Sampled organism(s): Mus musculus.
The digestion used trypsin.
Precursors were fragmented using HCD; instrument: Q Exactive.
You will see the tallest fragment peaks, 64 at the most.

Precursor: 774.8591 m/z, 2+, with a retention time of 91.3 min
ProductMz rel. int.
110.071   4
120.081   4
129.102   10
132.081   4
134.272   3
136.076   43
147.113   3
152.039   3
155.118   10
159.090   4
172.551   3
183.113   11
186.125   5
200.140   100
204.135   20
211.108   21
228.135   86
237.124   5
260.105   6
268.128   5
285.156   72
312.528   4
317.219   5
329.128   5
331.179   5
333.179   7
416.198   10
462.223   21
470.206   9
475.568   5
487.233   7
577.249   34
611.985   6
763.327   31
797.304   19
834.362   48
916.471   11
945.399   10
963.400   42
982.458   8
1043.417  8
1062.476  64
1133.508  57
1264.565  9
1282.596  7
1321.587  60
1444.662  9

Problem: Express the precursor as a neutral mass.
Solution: First m/z − 1.00728, then × 2: 1547.704 Da.

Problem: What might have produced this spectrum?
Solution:
1. NLGMAVEAWDEEGK (0.99)

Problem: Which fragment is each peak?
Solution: {"200.140": "a2", "228.135": "b2", "285.156": "b3", "1062.476": "y9", "1321.587": "y12", "1133.508": "y10", "834.362": "y7", "963.400": "y8", "577.249": "y5", "763.327": "y6", "211.108": "b2-NH3", "462.223": "y4", "204.135": "y2", "945.399": "y8-H2O", "129.102": "y1-H2O", "416.198": "b4", "1264.565": "y11", "470.206": "b5-NH3", "487.233": "b5", "333.179": "y3", "260.105": "internal GMA", "268.128": "b3-NH3", "186.125": "y2-H2O", "159.090": "immonium W", "147.113": "y1"}

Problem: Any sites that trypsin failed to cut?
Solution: No.

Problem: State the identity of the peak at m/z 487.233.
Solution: The peak at m/z 487.233 is b5: the first 5 residues (NLGMA), charge 1+.

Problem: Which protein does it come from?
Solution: Acetoacetyl-CoA synthetase (Aacs, Q9D2R0), residues 463 to 476.

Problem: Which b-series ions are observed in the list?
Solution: b2, b3, b4 and b5.